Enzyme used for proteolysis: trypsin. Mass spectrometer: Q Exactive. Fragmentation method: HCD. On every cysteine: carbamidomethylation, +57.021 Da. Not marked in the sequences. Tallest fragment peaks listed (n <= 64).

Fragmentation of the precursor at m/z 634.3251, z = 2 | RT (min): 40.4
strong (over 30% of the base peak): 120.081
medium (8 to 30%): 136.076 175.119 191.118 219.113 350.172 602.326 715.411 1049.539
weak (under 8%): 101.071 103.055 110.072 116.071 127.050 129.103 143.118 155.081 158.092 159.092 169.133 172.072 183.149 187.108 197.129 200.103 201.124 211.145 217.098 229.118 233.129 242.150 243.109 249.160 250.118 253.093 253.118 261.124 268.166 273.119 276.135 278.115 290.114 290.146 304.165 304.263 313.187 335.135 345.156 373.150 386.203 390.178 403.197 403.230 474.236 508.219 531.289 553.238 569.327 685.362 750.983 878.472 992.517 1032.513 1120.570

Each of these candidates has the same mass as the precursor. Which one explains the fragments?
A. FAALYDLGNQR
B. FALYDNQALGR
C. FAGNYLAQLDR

Answer: C
Matched b and y ions stand at 7 for A, 4 for B and 14 for C.

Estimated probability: 99%
Matched peaks: 175.119: y1; 290.146: y2; 403.230: y3; 531.289: y4; 602.326: y5; 715.411: y6; 878.472: y7; 992.517: y8; 1049.539: y9; 1120.570: y10; 219.113: b2; 276.135: b3; 390.178: b4; 553.238: b5; 158.092: y1-17; 273.119: y2-17; 386.203: y3-17; 1032.513: y9-17; 373.150: b4-17; 191.118: a2; 172.072: internal GN; 200.103: internal AQ; 201.124: internal LD-28; 229.118: internal LD; 242.150: internal QL; 243.109: internal AGN; 250.118: internal NY-28; 278.115: internal NY; 313.187: internal LAQ; 335.135: internal GNY; 101.071: imm Q; 120.081: imm F; 136.076: imm Y